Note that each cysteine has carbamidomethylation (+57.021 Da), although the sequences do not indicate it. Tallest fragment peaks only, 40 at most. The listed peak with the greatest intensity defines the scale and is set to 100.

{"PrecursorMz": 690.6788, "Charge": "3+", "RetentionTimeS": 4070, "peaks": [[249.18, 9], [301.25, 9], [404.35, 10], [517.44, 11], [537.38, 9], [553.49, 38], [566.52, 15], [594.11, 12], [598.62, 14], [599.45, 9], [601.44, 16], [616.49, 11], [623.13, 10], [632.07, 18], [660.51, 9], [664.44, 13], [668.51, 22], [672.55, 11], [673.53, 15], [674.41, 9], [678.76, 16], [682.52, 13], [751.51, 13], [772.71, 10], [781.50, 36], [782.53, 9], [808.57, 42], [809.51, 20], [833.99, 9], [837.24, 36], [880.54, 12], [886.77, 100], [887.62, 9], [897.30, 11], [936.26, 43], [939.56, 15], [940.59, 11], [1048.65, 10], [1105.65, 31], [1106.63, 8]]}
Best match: TKSWIEEQEMGSFLSVAK (0.90)
Chemical formula: C92H144N22O30S
Intensity explained: 27%
Bond coverage: 7 of 17
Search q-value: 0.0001
Species: Rattus norvegicus
Precursor neutral mass: 2069.015 Da
Residues whose order the peaks leave open: T1-I5, E6-E9, S15-K18
Peak assignments:
* 808.57 = y8
* 809.51 = y8 13C
* 632.07 = b10^2
* 566.52 = b9^2
* 939.56 = y9
* 751.51 = y7
* 664.44 = y6
* 616.49 = b5
* 940.59 = y9 13C
* 517.44 = y5
* 404.35 = y4
* 660.51 = b11^2
* 833.99 = b14^2

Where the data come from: Sample origin: Rattus norvegicus. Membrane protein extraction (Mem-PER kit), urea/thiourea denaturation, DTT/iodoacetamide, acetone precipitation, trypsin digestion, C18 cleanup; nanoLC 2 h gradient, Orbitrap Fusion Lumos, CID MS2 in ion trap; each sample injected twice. Sample details: material: neonatal rat cardiomyocytes, membrane protein fraction. Digestion: trypsin. Instrument for these spectra: Orbitrap Fusion Lumos. Low-resolution MS/MS; allow 0.5 m/z on fragment masses.